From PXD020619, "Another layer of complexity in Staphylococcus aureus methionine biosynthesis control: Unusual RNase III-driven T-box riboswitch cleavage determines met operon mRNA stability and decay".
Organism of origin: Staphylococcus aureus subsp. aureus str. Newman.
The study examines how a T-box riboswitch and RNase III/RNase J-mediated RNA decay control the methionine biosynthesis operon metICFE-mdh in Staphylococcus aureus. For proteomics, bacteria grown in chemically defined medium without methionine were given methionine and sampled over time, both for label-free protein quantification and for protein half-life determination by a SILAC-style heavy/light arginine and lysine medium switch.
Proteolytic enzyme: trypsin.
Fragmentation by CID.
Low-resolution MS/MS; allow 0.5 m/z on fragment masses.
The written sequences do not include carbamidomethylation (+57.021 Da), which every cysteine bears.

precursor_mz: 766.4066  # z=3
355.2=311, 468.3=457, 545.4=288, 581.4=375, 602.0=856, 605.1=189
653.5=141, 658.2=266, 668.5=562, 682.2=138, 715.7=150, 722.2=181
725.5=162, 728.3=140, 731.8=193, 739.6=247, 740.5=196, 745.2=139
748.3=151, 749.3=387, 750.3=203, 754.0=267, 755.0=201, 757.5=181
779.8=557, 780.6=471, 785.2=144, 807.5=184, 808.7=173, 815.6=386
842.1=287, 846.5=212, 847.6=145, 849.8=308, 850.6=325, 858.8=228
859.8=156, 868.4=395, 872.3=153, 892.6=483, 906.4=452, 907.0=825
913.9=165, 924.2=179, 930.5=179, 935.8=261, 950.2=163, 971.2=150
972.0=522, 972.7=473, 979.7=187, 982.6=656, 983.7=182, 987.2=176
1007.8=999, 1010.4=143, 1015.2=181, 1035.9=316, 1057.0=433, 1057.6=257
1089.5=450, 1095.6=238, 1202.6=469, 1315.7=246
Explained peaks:
m/z 1007.8: b20^2
m/z 602.0: b12^2
m/z 982.6: y9
m/z 668.5: y6
m/z 779.8: b15^2
m/z 972.0: b19^2
m/z 1202.6: b12
m/z 468.3: y4
m/z 1089.5: b11
m/z 1057.0: b21^2
m/z 868.4: y8
m/z 815.6: b16^2
m/z 581.4: y5
m/z 355.2: y3
m/z 545.4: b11^2
m/z 658.2: b13^2
m/z 739.6: y7
m/z 1315.7: b13
m/z 1095.6: y10
m/z 858.8: b17^2
m/z 846.5: b9
m/z 605.1: y11^2
m/z 983.7: y9 M+1
m/z 715.7: b14^2
m/z 847.6: b9 M+1
First choice: TPGFSGADLENLLNEASLIAVR[Label:13C(6)15N(4)] (fairly high, 90%)
Precursor mass error: +1.8 ppm
Matched intensity: 51%
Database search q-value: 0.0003
From protein: ATP-dependent zinc metalloprotease FtsH (ftsH, A0A0H3KEJ6)
Protein positions: 366-387
Species: Staphylococcus aureus